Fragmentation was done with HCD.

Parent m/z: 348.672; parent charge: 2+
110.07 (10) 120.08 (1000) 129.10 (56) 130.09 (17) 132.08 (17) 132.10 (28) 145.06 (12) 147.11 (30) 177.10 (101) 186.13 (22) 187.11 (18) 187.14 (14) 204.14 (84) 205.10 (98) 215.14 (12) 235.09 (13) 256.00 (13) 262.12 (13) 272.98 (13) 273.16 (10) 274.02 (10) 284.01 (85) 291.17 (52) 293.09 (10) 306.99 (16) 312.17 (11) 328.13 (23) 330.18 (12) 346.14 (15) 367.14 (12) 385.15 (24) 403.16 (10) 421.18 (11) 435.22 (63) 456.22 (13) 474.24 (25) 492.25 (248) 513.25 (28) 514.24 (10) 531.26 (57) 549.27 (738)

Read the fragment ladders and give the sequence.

Neutral precursor mass: 695.329 Da, from m/z 348.672 at charge 2+.

Beginning at water plus a proton (19.018), read the y ions from the C-terminus:
y1 147.11: +128.09 = K
y2 204.14: +57.03 = G
y3 291.17: +87.03 = S
y5 435.22: +144.05 = maybe G + S; order not shown
y6 492.25: +57.03 = G
y7 549.27: +57.02 = G
Spacing between the final y ion and MH+: 147.07 = F

Beginning at a proton (1.007), read the b ions from the N-terminus:
b2 205.10: +204.09 = maybe F + G; order not shown
b3 262.12: +57.02 = G

Partial sequence: FGG(144.05 Da)SGK.

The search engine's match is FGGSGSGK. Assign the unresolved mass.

144.05 = SG (calculated 144.053)
Total: 695.324 Da calculated, 695.329 Da from the precursor.

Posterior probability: 99%
Interpreted peaks:
120.08: F immonium
129.10: y(1)-H2O
130.09: y(1)-NH3
145.06: int. GS
147.11: y(1)
177.10: a(2)
186.13: y(2)-H2O
187.11: y(2)-NH3
204.14: y(2)
205.10: b(2)
262.12: b(3)
273.16: y(3)-H2O
291.17: y(3)
330.18: y(4)-H2O
435.22: y(5)
474.24: y(6)-H2O
492.25: y(6)
531.26: y(7)-H2O
549.27: y(7)